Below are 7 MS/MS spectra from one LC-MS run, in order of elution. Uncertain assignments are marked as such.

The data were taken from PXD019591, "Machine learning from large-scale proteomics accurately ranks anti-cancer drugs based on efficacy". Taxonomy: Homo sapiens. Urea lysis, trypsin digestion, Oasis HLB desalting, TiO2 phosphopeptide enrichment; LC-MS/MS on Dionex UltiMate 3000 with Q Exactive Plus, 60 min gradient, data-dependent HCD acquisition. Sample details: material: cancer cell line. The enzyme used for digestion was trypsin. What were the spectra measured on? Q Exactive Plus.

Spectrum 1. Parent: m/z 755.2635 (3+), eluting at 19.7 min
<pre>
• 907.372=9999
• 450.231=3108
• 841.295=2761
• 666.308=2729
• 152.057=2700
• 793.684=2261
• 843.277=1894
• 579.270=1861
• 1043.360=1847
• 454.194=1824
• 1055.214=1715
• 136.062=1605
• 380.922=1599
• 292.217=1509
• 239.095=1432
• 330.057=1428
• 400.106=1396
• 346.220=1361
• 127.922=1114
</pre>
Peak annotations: 450.231 [y4] | 454.194 [y9-H3PO4 2+] | 579.270 [y5] | 666.308 [y6] | 841.295 [b8] | 907.372 [y9-H3PO4] | 1043.360 [b10]
Best hit: AEGHSDDESDSEGS[Phospho]DSESTSR, probability 0.85

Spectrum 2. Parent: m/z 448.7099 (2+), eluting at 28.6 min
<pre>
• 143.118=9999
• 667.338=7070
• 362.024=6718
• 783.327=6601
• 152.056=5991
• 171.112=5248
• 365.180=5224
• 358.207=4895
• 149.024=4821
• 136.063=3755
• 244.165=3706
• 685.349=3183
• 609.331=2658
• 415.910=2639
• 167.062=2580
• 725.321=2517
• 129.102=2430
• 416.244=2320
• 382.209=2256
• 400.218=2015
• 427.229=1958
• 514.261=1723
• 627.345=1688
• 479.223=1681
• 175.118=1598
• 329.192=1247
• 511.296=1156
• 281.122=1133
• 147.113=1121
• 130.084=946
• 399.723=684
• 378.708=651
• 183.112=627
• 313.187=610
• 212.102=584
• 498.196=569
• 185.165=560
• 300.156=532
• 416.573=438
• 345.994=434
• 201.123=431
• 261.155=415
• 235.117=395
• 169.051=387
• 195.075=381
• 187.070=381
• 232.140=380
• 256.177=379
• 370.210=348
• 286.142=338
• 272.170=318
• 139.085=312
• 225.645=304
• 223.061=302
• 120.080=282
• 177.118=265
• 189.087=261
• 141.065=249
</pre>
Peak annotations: 129.102 [y1-H2O] | 130.084 [y1-NH3] | 143.118 [a2] | 147.113 [y1] | 171.112 [b2] | 244.165 [y2] | 300.156 [b3] | 313.187 [y3-H3PO4] | 399.723 [prec-H3PO4 2+] | 400.218 [y4-H3PO4] | 498.196 [y4] | 685.349 [y7-H3PO4] | 783.327 [y7]
Best hit: IGEVSS[Phospho]PK, probability 0.85; or IGEVS[Phospho]SPK, probability 0.15
The peaks do not settle the modification site.

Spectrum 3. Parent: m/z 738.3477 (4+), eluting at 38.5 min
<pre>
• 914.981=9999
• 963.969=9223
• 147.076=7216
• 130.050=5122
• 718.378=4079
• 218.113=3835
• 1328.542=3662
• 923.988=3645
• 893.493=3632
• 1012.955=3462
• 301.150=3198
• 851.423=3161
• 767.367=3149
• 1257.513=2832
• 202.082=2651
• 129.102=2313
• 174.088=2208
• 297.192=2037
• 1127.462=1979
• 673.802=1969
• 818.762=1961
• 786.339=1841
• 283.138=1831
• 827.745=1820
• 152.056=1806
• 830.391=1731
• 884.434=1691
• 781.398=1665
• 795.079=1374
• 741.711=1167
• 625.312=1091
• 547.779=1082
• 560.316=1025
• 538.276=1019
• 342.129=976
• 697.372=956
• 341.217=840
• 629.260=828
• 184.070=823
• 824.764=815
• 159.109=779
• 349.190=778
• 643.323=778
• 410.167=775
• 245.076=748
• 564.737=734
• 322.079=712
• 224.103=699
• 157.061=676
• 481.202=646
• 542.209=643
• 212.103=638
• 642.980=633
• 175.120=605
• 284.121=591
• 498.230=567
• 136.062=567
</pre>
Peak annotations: 174.088 [a2] | 175.120 [y1] | 184.070 [b2-H2O] | 202.082 [b2] | 283.138 [b3-H2O] | 284.121 [b3-NH3] | 297.192 [PAK internal] | 301.150 [b3] | 322.079 [GS[Phospho]P internal] | 349.190 [y6 2+] | 498.230 [b6-H2O] | 560.316 [y5] | 697.372 [y6] | 718.378 [y13-H3PO4 2+] | 767.367 [y13 2+] | 830.391 [y15-H3PO4 2+] | 893.493 [y8] | 963.969 [y18-H3PO4 2+] | 1012.955 [y18 2+]
Best hit: NSVAGSNPAKPGLGS[Phospho]PGRYS[Phospho]PVHGSQLR, probability 0.90

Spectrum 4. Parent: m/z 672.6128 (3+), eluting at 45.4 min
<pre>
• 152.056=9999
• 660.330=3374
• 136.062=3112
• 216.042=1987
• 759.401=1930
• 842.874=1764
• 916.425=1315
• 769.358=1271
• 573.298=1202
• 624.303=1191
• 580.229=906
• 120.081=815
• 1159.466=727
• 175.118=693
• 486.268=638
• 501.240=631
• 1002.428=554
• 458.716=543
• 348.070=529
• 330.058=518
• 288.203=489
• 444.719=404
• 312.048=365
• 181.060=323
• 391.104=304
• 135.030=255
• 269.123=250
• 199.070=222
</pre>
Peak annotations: 120.081 [immonium F] | 175.118 [y1] | 199.070 [b2-NH3] | 216.042 [immonium Y(ph)] | 269.123 [PGN internal] | 288.203 [y2] | 391.104 [FY[Phospho] internal] | 458.716 [b8 2+] | 486.268 [y4-H3PO4] | 501.240 [b4] | 573.298 [y5-H3PO4] | 580.229 [b9 2+] | 660.330 [y6-H3PO4] | 759.401 [y7-H3PO4] | 769.358 [b7] | 916.425 [b8] | 1002.428 [y8-H3PO4]
Best hit: SQERPGNFY[Phospho]VSSES[Phospho]IR, probability 0.75; or SQERPGNFY[Phospho]VSS[Phospho]ESIR, probability 0.20
The peaks do not settle the modification site.

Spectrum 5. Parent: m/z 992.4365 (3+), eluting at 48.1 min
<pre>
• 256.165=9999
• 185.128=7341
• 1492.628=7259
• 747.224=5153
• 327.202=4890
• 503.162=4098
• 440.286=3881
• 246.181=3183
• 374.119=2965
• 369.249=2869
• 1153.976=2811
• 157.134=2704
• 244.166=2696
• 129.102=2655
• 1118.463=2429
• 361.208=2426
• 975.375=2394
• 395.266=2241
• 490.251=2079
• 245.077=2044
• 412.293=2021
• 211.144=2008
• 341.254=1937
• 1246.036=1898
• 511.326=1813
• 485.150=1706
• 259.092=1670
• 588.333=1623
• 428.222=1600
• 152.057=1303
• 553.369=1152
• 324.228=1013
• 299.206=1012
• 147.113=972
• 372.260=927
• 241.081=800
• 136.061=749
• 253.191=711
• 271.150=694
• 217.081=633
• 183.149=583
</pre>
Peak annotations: 129.102 [y1-H2O] | 147.113 [y1] | 157.134 [a2] | 185.128 [b2] | 217.081 [SE internal] | 241.081 [EE-H2O internal] | 244.166 [y2] | 256.165 [b3] | 259.092 [EE internal] | 327.202 [AALA internal] | 341.254 [a4] | 369.249 [b4] | 372.260 [y3] | 412.293 [a5] | 440.286 [b5] | 553.369 [b6] | 588.333 [y5] | 1492.628 [y12]
Best hit: LAALALASSENSSST[Phospho]PEEC[Carbamidomethyl]EEMSEKPK, probability 0.25; or LAALALAS[Phospho]SENSSSTPEEC[Carbamidomethyl]EEMSEKPK, probability 0.15; or LAALALASSENSS[Phospho]STPEEC[Carbamidomethyl]EEMSEKPK, probability 0.10; or LAALALASSENS[Phospho]SSTPEEC[Carbamidomethyl]EEMSEKPK, probability 0.10
The peaks do not settle the modification site.

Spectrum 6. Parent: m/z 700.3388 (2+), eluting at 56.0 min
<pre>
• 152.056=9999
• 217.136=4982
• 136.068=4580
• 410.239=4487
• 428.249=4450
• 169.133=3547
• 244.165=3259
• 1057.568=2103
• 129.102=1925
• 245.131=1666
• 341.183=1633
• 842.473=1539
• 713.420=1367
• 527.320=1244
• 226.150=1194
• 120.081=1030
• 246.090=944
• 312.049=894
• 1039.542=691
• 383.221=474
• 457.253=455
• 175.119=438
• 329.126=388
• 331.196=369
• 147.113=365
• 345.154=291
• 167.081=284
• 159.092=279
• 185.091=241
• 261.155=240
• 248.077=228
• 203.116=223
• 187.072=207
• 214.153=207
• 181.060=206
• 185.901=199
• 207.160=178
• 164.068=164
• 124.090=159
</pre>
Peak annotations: 120.081 [immonium F] | 129.102 [y1-H2O] | 147.113 [y1] | 167.081 [PS-H2O internal] | 185.091 [PS internal] | 217.136 [a2] | 244.165 [y2] | 245.131 [b2] | 246.090 [MN internal] | 331.196 [y3] | 410.239 [y4-H2O] | 428.249 [y4] | 527.320 [y5] | 713.420 [y7] | 842.473 [y8-H2O] | 1057.568 [y10-H3PO4]
Best hit: IMNT[Phospho]FSVVPSPK, probability 0.70; or IMNTFS[Phospho]VVPSPK, probability 0.30
The peaks do not settle the modification site.

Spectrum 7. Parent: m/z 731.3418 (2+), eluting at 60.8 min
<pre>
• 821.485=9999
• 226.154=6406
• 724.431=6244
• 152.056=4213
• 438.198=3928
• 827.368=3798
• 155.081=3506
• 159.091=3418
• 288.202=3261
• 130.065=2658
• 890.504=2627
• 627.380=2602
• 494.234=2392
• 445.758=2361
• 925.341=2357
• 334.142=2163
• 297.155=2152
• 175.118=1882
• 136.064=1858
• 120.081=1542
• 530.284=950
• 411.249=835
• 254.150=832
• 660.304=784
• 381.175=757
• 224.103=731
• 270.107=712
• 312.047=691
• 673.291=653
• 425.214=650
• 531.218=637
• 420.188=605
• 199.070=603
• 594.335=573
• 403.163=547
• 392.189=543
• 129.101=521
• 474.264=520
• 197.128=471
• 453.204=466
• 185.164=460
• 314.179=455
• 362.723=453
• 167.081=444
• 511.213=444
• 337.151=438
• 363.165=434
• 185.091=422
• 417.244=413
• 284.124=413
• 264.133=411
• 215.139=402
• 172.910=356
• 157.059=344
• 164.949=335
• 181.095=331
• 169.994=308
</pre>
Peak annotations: 159.091 [immonium W] | 175.118 [y1] | 199.070 [b2-H2O] | 270.107 [b3-H2O] | 288.202 [y2] | 362.723 [y6 2+] | 411.249 [y7 2+] | 417.244 [y3] | 445.758 [y8-H3PO4 2+] | 627.380 [y5] | 724.431 [y6] | 821.485 [y7] | 890.504 [y8-H3PO4]
Best hit: ESAWS[Phospho]PPPIEIR, probability 0.98